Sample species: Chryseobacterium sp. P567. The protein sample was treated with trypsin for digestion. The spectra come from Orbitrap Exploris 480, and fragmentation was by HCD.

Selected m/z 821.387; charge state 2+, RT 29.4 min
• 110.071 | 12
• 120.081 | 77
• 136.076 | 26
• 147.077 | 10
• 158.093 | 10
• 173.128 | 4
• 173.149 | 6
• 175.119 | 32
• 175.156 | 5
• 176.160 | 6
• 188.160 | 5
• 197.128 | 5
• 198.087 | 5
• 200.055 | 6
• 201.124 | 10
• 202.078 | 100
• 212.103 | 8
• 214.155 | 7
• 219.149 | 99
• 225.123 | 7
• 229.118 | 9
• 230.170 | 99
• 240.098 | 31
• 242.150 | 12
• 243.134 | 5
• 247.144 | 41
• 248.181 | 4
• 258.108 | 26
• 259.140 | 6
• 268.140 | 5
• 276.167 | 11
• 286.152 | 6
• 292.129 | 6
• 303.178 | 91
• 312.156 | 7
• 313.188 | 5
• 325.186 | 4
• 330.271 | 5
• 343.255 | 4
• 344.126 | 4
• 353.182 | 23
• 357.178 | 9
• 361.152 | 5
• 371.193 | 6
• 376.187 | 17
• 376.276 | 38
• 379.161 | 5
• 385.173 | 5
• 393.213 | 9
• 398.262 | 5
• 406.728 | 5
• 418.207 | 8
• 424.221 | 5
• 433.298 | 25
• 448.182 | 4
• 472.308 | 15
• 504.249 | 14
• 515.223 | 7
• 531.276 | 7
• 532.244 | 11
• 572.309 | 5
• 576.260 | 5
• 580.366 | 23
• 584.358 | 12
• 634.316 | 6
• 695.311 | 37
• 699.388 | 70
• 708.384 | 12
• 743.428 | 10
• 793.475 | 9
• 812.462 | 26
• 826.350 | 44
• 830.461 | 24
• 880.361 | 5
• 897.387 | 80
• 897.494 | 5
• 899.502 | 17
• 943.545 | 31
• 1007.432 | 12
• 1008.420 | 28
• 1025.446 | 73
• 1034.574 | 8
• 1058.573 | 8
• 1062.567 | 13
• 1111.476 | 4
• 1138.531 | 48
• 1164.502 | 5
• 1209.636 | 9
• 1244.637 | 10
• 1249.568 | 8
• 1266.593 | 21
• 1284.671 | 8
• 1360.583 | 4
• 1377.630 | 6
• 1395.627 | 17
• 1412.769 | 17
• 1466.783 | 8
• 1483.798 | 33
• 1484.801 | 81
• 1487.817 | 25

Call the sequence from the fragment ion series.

Precursor m/z = 821.387, charge = 2+, neutral mass = 1640.759 Da.

y ladder (C-terminus first), start = water + proton (19.018):
y1 175.119: +156.101 = R
y? 303.178: +128.059 = tentatively Q, or A + G, order unknown
y? 418.207: +115.029 = D
y? 532.244: +114.037 = N
y? 695.311: +163.067 = Y
y? 826.350: +131.039 = M
y? 897.387: +71.037 = A
y? 1025.446: +128.059 = Q
y? 1138.531: +113.085 = L/I
y? 1266.593: +128.062 = Q
y? 1395.627: +129.034 = E
MH+ minus the last y ion: 246.14 = tentatively F + V, order unknown

For the b series, read from the N-terminus and start from a proton (1.007):
b2 247.144: +246.137 = tentatively F + V, order unknown
b3 376.187: +129.043 = E
b4 504.249: +128.062 = Q

Combined: {246.137}EQLQAMYND{128.059}R. These steps give only the mass of each gap. L stands for leucine or isoleucine, which have the same mass.

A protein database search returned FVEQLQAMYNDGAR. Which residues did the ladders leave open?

- FV: calculated 246.137, observed 246.137
- GA: calculated 128.059, observed 128.059
The peptide's calculated mass is 1640.762 Da.

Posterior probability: 99%
Fragment assignments: 219.149 -> a2, 303.178 -> y3, 897.387 -> y8, 120.081 -> immonium F, 1025.446 -> y9, 1138.531 -> y10, 826.350 -> y7, 247.144 -> b2, 695.311 -> y6, 175.119 -> y1, 240.098 -> internal-EQ-H2O, 1008.420 -> y9-NH3, 136.076 -> immonium Y, 258.108 -> internal-EQ, 353.182 -> internal-EQL-H2O, 1266.593 -> y11, 376.187 -> b3, 1395.627 -> y12, 504.249 -> b4, 1007.432 -> y9-H2O, 242.150 -> internal-QL, 532.244 -> y5, 158.093 -> y1-NH3, 201.124 -> internal-VE-CO, 229.118 -> internal-VE, 357.178 -> internal-VEQ, 1249.568 -> y11-NH3, 418.207 -> y4, 214.155 -> internal-QL-CO, 515.223 -> y5-NH3, 1377.630 -> y12-H2O, 371.193 -> internal-EQL, 286.152 -> y3-NH3, 880.361 -> y8-NH3, 313.188 -> internal-LQA